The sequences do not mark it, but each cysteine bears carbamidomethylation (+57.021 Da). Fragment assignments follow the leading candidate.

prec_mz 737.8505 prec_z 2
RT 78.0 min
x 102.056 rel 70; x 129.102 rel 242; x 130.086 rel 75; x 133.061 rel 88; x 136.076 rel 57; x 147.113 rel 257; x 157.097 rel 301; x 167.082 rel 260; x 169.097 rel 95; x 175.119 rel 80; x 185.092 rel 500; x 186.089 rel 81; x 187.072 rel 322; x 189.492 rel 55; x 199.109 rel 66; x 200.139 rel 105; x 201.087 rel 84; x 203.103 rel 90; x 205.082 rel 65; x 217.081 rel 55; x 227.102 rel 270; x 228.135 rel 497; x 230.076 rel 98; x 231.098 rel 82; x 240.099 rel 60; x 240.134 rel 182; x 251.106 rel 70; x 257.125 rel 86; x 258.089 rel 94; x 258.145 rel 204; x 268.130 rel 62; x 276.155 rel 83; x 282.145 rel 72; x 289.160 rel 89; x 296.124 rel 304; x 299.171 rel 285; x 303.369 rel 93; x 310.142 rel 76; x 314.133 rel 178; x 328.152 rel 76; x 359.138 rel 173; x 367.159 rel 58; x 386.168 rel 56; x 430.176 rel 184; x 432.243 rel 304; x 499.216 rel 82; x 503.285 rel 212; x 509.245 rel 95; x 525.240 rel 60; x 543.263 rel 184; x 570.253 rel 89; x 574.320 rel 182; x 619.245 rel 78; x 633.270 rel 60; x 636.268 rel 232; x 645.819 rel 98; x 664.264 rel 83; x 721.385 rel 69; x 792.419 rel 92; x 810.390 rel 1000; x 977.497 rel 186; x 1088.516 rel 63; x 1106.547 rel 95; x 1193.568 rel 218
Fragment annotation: 147.113 y1; 276.155 y2; 432.243 y4; 503.285 y5; 574.320 y6; 721.385 y7; 792.419 y8; 977.497 y10; 1106.547 y11; 1193.568 y12; 645.819 y13++; 185.092 b2; 282.145 b3; 129.102 y1-H2O; 130.086 y1-NH3; 258.145 y2-H2O; 167.082 b2-H2O; 157.097 a2; 228.135 internal-AGV; 257.125 internal-GQA; 296.124 internal-PSE-H2O; 299.171 internal-AAGV; 314.133 internal-PSE; 386.168 internal-EGQA; 499.216 internal-PSEGQ; 570.253 internal-PSEGQA; 102.056 E immonium
Best candidate: [+42.0106]-AAPSEGQAFAAGVEK (confidence 90%)
Chemical formula: C64H99N17O23
Theoretical neutral mass: 1473.7100 Da
Bond coverage: 11 of 14
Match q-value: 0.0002
From protein: Zinc finger C3HC-type containing 1 (ZC3HC1, A0ABI7WLL7)
Precursor neutral mass: 1473.686 Da
Order taken from the database: A1-A2, G6-Q7, G12-V13

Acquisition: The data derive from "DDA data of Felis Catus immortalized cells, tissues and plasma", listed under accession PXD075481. Sample origin: Felis catus. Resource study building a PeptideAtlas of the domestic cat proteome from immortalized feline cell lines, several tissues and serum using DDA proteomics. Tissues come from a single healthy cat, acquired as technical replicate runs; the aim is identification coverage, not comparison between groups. Conditions of this sample: material: brain tissue; health: healthy. Digested with trypsin. For these measurements the instrument was Q Exactive HF and fragmentation was done by HCD.